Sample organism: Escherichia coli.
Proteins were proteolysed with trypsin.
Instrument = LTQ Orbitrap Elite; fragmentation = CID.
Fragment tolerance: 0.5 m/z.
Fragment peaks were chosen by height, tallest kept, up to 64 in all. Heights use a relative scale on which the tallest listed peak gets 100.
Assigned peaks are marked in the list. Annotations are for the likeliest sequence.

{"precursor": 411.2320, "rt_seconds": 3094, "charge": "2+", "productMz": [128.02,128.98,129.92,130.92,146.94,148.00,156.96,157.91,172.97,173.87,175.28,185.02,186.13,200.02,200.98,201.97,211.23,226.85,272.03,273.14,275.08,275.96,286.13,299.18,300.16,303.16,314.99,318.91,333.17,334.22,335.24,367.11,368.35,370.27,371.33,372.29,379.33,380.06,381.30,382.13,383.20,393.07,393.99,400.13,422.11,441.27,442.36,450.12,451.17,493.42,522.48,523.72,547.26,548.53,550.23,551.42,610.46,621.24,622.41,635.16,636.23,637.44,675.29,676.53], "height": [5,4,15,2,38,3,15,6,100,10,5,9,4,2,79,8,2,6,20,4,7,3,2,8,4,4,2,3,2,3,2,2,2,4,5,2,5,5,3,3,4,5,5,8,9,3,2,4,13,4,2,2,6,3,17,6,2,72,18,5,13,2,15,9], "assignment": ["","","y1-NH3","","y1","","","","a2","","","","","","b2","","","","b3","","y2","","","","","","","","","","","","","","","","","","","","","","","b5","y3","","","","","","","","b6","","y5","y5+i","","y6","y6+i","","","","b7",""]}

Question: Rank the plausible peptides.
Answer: SLAGAFKQ
Match confidence: secure, 99%
Alternative assignments: none found

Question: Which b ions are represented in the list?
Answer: b2, b3, b5, b6 and b7.

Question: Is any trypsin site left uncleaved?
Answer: 1 found, after K7.